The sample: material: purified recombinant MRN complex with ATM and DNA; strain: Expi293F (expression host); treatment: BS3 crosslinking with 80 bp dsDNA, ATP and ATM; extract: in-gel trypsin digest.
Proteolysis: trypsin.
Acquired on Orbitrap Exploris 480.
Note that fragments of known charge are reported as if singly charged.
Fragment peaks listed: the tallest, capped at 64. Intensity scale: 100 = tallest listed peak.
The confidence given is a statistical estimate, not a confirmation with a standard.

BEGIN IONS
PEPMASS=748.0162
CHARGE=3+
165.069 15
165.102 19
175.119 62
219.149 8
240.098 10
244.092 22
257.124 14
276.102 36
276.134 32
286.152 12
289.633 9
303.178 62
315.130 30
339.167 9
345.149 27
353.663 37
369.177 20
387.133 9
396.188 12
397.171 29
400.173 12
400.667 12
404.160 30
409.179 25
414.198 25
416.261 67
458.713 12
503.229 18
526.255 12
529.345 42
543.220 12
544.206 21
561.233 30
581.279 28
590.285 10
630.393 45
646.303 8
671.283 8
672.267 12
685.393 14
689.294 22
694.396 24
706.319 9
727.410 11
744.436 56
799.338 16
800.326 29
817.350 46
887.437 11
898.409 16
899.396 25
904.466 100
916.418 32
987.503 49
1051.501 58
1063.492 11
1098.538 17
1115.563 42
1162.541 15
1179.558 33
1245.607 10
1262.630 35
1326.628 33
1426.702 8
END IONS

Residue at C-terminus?
Arginine [R].

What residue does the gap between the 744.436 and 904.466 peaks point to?
The step is 160.030; cysteine (C) with carbamidomethylation has residue mass 160.031 and matches it.

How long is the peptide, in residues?
Residues: 18.

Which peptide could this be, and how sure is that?
QDAVM(+15.99)QQVFQM(+15.99)C(+57.02)NTLLQR, probability 99%

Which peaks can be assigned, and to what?
- 175.119: y1
- 244.092: b2
- 257.124: QQ internal
- 276.102: M(+15.99)Q internal
- 276.134: FQ internal
- 286.152: y2-NH3
- 303.178: y2
- 315.130: b3
- 396.188: b4-H2O
- 397.171: b4-NH3
- 404.160: M(+15.99)QQ internal
- 414.198: b4
- 416.261: y3
- 503.229: VM(+15.99)QQ internal
- 526.255: y8++
- 529.345: y4
- 543.220: b5-H2O
- 544.206: b5-NH3
- 561.233: b5
- 581.279: y9-H2O++
- 590.285: y9++
- 630.393: y5
- 671.283: b6-H2O
- 672.267: b6-NH3
- 689.294: b6
- 727.410: y6-NH3
- 744.436: y6
- 799.338: b7-H2O
- 800.326: b7-NH3
- 817.350: b7
- 887.437: y7-NH3
- 898.409: b8-H2O
- 899.396: b8-NH3
- 904.466: y7
- 916.418: b8
- 987.503: y8-CH4SO
- 1051.501: y8
- 1063.492: b9
- 1115.563: y9-CH4SO
- 1162.541: y9-NH3
- 1179.558: y9
- 1262.630: y10-CH4SO
- 1326.628: y10